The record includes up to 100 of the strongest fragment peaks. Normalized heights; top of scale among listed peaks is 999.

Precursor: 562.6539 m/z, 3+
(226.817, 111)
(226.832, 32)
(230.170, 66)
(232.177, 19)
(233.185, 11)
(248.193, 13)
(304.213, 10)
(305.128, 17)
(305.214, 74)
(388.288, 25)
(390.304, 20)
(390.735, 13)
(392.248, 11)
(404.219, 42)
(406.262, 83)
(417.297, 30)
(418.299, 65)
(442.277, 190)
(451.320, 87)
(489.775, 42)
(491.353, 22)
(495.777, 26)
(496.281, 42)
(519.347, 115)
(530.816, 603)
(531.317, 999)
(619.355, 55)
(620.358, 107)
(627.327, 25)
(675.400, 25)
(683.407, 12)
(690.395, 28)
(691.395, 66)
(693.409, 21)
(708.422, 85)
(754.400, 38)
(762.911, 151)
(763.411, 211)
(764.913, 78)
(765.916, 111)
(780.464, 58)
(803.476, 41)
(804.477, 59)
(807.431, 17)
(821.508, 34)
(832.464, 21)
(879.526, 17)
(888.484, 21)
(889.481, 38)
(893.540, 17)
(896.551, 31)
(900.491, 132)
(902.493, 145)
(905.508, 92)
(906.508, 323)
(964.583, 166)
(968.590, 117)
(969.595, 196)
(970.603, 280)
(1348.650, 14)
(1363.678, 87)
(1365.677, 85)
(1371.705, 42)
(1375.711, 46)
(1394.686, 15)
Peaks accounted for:
305.214  whole tag
390.735  y4^2
392.248  b1
404.219  b5^2
451.320  y1
619.355  y8^2
683.407  y3
780.464  y4
807.431  b5
879.526  y5
888.484  b6-H2O
889.481  b6-NH3
906.508  b6
Suggested sequence: [+304.2071]-SGDSRVPTMK[+304.2071]
Chance of being right: 90%
PTMs: a TMTpro tag on the N-terminus and a TMTpro tag on K10
Intensity explained: 13%
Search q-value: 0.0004
Organism: Bdellovibrio bacteriovorus
Neutral mass: 1684.940 Da

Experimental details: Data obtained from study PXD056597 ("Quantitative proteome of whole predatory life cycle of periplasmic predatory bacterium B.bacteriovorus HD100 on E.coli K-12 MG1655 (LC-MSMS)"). Species: Bdellovibrio bacteriovorus HD100. Cell pellets boiled in SDS/DTT, SP3 cleanup, trypsin digestion, TMTpro 18-plex labelling with pooled reference, high-pH reversed-phase prefractionation into 9 pools, nano-LC C18 DDA on Orbitrap with HCD. Recorded for this sample: strain: HD100 and K-12 MG1655; material: cell pellet; genotype: wild type; medium: Ca/HEPES buffer. Digest: trypsin. MS/MS acquired on Orbitrap Fusion Lumos.